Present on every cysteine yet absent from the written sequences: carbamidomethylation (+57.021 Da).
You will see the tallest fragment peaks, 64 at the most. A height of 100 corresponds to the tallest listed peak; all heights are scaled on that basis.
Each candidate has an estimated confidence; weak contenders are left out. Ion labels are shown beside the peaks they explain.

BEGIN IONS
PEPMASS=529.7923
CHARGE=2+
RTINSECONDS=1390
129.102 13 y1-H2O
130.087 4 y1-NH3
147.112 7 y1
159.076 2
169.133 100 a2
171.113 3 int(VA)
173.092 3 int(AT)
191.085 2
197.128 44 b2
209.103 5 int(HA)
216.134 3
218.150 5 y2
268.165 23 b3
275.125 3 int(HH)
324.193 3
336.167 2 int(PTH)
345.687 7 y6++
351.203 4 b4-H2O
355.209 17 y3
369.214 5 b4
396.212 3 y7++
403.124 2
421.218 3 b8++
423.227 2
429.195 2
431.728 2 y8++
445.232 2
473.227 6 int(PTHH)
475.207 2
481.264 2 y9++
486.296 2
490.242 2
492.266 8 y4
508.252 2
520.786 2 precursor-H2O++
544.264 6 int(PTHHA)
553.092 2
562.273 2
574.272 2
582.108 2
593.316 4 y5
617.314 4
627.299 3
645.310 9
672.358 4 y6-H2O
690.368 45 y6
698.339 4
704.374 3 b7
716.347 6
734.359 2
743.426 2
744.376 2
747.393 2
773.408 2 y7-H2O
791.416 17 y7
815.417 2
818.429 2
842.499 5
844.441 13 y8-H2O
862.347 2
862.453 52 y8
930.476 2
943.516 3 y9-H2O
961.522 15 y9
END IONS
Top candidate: PVATPTHHAK - 99%
Modifications: none
Theoretical neutral mass: 1057.5669 Da
Explained intensity: 85%
Backbone bonds with an ion: 9 of 9
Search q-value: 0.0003
Protein: Cyclin-dependent kinase 12 (LOC113492083, A0A7E5VA88)
Peptide ends: one end was not made by the enzyme

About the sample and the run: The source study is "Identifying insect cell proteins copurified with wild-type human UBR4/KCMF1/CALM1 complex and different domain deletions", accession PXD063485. Biological source: Trichoplusia ni. The sample: strain: High Five cells; material: purified recombinant human UBR4/KCMF1/CALM1 complex with copurified insect proteins; extract: HisTrap affinity and size-exclusion purification. The proteins were cleaved with trypsin. These are HCD spectra acquired on Orbitrap Exploris 480.